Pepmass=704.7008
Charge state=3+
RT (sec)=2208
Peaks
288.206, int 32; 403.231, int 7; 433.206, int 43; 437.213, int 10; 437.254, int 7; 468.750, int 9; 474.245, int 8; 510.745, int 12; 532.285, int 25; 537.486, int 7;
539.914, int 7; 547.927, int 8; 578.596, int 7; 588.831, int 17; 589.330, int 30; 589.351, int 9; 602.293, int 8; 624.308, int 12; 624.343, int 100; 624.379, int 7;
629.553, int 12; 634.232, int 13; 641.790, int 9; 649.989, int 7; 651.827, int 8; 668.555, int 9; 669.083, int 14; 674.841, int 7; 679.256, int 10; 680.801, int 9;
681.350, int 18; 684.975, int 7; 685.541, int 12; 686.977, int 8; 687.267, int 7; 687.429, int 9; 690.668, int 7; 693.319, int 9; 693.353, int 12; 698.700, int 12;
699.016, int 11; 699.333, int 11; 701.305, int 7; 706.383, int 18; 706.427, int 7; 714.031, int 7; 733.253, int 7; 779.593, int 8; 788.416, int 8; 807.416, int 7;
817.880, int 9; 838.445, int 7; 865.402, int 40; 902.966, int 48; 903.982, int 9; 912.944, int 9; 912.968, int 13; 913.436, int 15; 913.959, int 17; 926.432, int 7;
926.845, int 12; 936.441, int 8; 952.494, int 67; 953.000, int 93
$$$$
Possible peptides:
- AHVETLRQQLAPYSDDLR [90%]
Mods: none | Chemical formula: C91H146N28O30 | Matched intensity: 52% | Bond coverage: 8 of 17 | Protein: Apolipoprotein A-I (APOA1, P15497) | Residues: 177-194
What each peak is: y2 = 288.206; y3 = 403.231; y7^2 = 433.206; b4 = 437.213; b9^2 = 532.285; b10^2 = 588.831; b11^2 = 624.343; prec-H2O^3 = 698.700; prec-NH3^3 = 699.016; y14^2 = 838.445; y7 = 865.402; y15^2 = 902.966; b16^2 = 912.944; y8 = 936.441; y16^2 = 952.494; y16^2+i = 953.000

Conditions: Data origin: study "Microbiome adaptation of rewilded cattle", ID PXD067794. The sample comes from Bos taurus. Recorded for this sample: material: feces; setting: rewilded free-ranging herd, forest and coastal foraging; extract: microbial cell protein, in-gel tryptic digest. The proteins underwent trypsin digestion. The experiment used timsTOF Pro as its mass spectrometer.